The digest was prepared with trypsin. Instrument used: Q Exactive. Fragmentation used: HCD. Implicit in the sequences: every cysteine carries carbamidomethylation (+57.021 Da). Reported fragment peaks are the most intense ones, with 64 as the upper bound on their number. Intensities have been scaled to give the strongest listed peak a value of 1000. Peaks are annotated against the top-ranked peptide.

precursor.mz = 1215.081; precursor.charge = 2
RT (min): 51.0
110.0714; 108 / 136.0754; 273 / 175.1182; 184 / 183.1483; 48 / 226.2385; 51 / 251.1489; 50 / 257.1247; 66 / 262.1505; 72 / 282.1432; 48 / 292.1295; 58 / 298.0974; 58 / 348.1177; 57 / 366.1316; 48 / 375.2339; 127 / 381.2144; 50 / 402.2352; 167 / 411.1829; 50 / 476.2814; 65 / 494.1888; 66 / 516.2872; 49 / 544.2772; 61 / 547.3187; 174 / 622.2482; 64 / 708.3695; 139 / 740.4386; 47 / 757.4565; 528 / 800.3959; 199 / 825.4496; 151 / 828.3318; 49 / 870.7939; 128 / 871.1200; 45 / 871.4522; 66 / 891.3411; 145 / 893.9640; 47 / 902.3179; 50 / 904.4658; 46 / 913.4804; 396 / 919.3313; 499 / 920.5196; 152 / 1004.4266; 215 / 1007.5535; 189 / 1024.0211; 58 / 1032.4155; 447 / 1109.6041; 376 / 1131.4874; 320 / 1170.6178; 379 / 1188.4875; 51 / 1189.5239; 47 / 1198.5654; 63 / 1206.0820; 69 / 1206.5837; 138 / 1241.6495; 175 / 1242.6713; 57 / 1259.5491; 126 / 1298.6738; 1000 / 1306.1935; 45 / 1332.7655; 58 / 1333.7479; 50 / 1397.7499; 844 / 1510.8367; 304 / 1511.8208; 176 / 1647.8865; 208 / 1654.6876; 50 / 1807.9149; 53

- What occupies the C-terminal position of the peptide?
  Arginine (R)

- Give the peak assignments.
  175.1182 y1 +R; 262.1505 y2 +S; 375.2339 y3 +L; 476.2814 y4 +T; 547.3187 y5 +A; 757.4565 y7 +PI; 920.5196 y8 +Y; 1007.5535 y9 +S; 1170.6178 y10 +Y; 1241.6495 y11 +A; 1298.6738 y12 +G; 1397.7499 y13 +V; 1510.8367 y14 +I; 1647.8865 y15 +H; 1807.9149 y16 +C; 904.4658 y16 2+; 366.1316 b3 +DSY; 494.1888 b4 +Q; 622.2482 b5 +Q; 919.3313 b7 +CH; 1032.4155 b8 +I; 1131.4874 b9 +V; 1259.5491 b11 +GA; 740.4386 y7-NH3; 1024.0211 y18-NH3 2+; 348.1177 b3-H2O; 902.3179 b7-NH3; 1654.6876 b14-H2O; 828.3318 b14-NH3 2+; 891.3411 a7; 1004.4266 a8; 1206.0820 precursor-H2O 2+; 1206.5837 precursor-NH3 2+; 251.1489 int HI; 257.1247 int QQ; 292.1295 int YQ; 298.0974 int CH; 411.1829 int CHI; 110.0714 immonium H; 136.0754 immonium Y

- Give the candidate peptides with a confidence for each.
  DSYQQCHIVGAYSYPIATLSR
Confidence: 99%
Could also be: none close

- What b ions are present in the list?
  b3, b4, b5, b7, b8, b9 and b11.